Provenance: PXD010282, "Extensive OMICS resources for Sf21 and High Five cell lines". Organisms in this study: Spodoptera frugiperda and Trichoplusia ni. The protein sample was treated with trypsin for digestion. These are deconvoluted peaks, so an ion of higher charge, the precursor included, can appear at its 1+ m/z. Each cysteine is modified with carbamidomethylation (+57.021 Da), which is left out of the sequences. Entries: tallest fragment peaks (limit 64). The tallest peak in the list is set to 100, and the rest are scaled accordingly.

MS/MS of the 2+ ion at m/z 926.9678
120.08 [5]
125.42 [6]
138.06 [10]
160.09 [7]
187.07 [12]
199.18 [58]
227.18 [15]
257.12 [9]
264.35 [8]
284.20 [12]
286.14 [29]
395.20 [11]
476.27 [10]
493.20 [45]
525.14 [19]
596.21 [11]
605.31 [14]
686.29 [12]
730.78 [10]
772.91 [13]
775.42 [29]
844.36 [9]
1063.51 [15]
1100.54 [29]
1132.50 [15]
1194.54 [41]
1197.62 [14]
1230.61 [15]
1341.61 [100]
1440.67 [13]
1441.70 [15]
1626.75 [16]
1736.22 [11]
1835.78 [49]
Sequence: LIGEVFMCQGLEDTLK
Conf.: 90%
Mods: only the fixed ones
Chemical formula: C81H133N19O26S2
Theoretical neutral mass: 1851.9111 Da
Precursor error: +5.4 ppm
Bond coverage: 9 of 15
Protein: Prefoldin subunit 4 (LOC113495966, A0A7E5VQZ9)
Location: 71-86
Species: Trichoplusia ni
Precursor neutral mass: 1851.921 Da
Cleavage: one end was not made by the enzyme
Residues whose order the peaks leave open: C8-Q9, G10-L11, D13-K16
Peak assignments: 1341.61 -> y11, 199.18 -> a2, 1194.54 -> y10, 286.14 -> int(GEV), 775.42 -> y7, 1626.75 -> y14, 1063.51 -> y9, 227.18 -> b2, 1230.61 -> b11-H2O, 605.31 -> y5, 1440.67 -> y12, 187.07 -> int(GE), 284.20 -> b3, 476.27 -> y4, 120.08 -> Imm-F